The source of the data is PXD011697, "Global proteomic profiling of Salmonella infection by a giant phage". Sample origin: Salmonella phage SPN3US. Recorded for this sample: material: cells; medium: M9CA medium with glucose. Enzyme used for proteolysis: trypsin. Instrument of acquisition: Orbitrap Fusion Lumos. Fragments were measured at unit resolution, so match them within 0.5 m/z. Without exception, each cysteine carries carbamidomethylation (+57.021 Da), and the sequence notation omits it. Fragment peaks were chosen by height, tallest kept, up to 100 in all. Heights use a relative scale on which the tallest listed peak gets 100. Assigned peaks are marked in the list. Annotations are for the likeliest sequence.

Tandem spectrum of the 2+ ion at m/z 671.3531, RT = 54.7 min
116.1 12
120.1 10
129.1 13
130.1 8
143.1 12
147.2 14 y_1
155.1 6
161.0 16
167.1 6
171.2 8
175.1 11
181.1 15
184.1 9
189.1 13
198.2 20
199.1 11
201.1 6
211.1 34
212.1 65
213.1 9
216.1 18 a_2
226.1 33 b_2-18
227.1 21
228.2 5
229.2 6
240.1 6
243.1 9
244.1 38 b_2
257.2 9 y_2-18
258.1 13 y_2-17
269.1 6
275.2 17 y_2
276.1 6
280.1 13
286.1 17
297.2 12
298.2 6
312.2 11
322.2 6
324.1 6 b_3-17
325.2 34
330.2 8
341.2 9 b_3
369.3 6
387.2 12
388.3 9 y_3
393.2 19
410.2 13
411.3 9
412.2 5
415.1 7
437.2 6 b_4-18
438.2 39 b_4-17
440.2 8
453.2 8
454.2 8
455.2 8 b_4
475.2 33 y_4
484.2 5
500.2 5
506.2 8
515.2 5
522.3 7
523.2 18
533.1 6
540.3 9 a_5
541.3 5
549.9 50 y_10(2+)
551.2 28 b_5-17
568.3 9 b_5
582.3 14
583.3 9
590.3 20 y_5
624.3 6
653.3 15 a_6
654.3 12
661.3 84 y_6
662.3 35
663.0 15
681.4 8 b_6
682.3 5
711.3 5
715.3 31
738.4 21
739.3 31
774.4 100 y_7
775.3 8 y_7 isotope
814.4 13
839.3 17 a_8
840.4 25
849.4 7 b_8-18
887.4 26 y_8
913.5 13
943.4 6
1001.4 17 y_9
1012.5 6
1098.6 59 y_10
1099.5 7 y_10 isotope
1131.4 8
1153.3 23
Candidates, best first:
1. QDPNIIADSLQK (firm, 99%)
Mods: none; Precursor error: -1.5 ppm; Matched intensity: 45%; Bonds covered: 10 of 11; Species: Salmonella phage; Measured neutral mass: 1340.692 Da; Stretches of unproven order: Q1-D2